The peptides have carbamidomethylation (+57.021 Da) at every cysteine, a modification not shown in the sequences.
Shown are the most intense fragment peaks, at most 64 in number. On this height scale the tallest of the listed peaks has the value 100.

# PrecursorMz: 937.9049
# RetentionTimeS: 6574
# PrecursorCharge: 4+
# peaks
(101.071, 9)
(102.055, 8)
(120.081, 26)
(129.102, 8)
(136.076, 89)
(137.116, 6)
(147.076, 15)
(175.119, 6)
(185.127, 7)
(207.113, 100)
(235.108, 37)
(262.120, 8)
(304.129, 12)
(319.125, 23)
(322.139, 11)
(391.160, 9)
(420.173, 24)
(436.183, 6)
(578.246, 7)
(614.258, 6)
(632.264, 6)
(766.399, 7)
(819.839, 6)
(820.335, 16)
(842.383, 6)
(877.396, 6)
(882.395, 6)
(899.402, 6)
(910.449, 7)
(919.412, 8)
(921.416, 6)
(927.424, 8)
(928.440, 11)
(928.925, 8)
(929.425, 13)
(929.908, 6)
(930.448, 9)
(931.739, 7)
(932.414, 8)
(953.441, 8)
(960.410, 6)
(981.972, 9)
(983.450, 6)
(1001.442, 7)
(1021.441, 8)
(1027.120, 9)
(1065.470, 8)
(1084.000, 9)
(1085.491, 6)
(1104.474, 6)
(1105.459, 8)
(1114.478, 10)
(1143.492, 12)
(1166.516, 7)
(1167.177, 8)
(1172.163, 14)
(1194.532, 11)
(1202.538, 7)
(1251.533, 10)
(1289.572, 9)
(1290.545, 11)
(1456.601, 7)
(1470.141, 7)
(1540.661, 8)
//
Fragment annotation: 147.076 y2+, 319.125 y4+, 420.173 y5+, 578.246 y7+, 1289.572 y24++, 1027.120 y29+++, 1172.163 y33+++, 235.108 b2+, 322.139 b3+, 304.129 b3-H2O+, 391.160 b4-H2O+, 1194.532 b21-H2O++, 1470.141 b26-H2O++, 207.113 a2+, 262.120 int(FN), 436.183 int(SSFN), 120.081 imm F, 136.076 imm Y
Hits: {"AYSSFNPAMSDPNRPPCRKNDDDSSFVDGTTN[+0.9840]GGA": "toss-up, 60%", "anything else": "toss-up, 40%"}

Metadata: Species sampled: Homo sapiens. Experimental condition: material: prostate tissue (FFPE radical prostatectomy); extract: whole cell protein extract, SAX fractionated; method: Super-SILAC spike-in reference, Q Exactive. The technique used to fragment the peptides was HCD.